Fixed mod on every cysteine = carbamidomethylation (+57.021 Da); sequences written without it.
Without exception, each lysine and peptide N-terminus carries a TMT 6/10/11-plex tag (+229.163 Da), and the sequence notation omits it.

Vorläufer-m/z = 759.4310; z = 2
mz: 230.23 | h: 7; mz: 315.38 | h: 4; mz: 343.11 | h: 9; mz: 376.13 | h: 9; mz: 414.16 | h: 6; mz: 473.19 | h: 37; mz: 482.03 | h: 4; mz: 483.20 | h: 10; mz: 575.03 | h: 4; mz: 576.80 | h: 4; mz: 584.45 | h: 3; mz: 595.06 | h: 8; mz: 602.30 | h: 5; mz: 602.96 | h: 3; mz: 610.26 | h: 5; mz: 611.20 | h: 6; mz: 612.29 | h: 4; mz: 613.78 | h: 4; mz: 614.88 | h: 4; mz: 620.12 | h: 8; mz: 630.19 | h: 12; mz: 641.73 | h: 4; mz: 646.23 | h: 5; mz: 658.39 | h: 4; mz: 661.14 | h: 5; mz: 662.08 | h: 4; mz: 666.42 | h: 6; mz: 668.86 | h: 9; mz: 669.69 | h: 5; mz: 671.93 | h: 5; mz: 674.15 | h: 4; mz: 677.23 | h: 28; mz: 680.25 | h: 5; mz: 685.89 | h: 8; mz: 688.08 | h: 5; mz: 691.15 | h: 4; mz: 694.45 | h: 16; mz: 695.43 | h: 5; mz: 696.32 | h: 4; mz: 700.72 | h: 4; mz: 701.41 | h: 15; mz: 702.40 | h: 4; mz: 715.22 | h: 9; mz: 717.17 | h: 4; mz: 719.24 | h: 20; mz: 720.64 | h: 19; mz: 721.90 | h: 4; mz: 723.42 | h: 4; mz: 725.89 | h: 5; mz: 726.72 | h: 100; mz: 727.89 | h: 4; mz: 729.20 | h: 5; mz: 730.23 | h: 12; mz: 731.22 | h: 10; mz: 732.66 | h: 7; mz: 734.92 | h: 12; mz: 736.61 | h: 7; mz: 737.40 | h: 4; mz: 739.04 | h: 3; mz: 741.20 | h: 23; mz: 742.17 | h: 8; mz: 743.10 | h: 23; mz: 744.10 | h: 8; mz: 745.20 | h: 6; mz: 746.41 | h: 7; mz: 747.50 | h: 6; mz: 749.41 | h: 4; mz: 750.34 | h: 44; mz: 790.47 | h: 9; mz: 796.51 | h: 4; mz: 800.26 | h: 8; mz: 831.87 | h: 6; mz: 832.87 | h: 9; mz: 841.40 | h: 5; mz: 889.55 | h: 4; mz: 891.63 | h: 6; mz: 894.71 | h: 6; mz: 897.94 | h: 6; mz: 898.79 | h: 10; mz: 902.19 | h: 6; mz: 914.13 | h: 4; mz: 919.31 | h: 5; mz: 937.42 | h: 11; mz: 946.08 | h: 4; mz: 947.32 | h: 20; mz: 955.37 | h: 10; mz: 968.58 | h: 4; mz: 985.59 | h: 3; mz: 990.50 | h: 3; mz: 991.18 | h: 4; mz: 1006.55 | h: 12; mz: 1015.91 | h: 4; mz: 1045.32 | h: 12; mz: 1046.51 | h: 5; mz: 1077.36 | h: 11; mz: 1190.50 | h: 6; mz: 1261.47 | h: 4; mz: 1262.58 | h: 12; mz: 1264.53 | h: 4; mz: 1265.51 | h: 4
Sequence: IAS(+79.97)FLGFPK 99%
PTMs: phosphorylation on S3
Elemental formula: C65[13C]8H115N12[15N]2O18P
Monoisotopic mass: 1516.8460 Da
Mass error: +0.9 ppm
Intensity explained: 29%
Bond coverage: 7 of 8
Protein: Protein mono-ADP-ribosyltransferase PARP14 (Parp14, Q2EMV9)
Taxon: Mus musculus
Neutral mass: 1516.847 Da
Order taken from the database: G6-F7
Peak identities:
343.11,b1
376.13,y1
414.16,b2
473.19,y2
483.20,b3-H3PO4
602.30,y3-H2O
630.19,b4-H3PO4
677.23,y4
750.34,precursor-H2O++
790.47,y5
800.26,b6-H3PO4
841.40,b5
937.42,y6
947.32,b7-H3PO4
1006.55,y7-H3PO4
1045.32,b7
1046.51,b7 M+1
1077.36,y8-H3PO4

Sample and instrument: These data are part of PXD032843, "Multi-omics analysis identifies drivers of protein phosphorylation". Organism: Mus musculus. Recorded for this sample: strain: Collaborative Cross strains (mixed in multiplex); material: liver; treatment: fasted 6 hours; extract: Fe-NTA phosphopeptide enrichment; multiplexed samples: male and female mice of 58 Collaborative Cross strains plus pooled reference. Cleaved with trypsin. Note that fragmentation was by CID. Low-resolution MS/MS; allow 0.5 m/z on fragment masses.